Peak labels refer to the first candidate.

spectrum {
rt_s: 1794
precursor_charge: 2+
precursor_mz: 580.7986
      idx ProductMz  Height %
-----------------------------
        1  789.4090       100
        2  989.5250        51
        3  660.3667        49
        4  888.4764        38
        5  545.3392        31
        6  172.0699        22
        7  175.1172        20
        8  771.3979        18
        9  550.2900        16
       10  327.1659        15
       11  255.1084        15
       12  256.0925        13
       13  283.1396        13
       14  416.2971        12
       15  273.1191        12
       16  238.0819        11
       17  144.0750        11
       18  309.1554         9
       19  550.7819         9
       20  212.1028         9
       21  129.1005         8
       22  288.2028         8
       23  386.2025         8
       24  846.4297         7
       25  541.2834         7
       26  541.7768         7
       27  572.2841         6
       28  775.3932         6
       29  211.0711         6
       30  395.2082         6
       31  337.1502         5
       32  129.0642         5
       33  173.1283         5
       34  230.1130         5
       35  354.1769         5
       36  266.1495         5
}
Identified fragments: y1 +R = 175.1172; y2 +L = 288.2028; y3 +K = 416.2971; y4 +E = 545.3392; y5 +D = 660.3667; y6 +E = 789.4090; y6++ = 395.2082; y7 +V = 888.4764; y8 +T = 989.5250; b1 +(carb)-Q = 172.0699; b2 +T = 273.1191; y6-H2O = 771.3979; y6-H2O++ = 386.2025; b2-H2O = 255.1084; b2-NH3 = 256.0925; b3-H2O = 354.1769; a1 = 144.0750; precursor-NH3++ = 572.2841
Best match: (carb)-QTVEDEKLR
Confidence: firm, 99%
Molecular formula: C47H81N15O19
Calculated monoisotopic mass: 1159.5833 Da
Precursor mass error: -0.6 ppm
Share of listed intensity explained: 74%
Bonds covered: 8 of 8
Organism: Homo sapiens
Precursor neutral mass: 1159.583 Da

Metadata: The analysed material came from Homo sapiens. Conditions of this sample: clinical group: histologically normal; time: adult; material: spinal cord; extract: basic reversed-phase peptide fractionation; method: basic reversed-phase fractionation, LTQ Orbitrap Elite; fraction: 09. The protease used was trypsin. Fragmentation was carried out by HCD.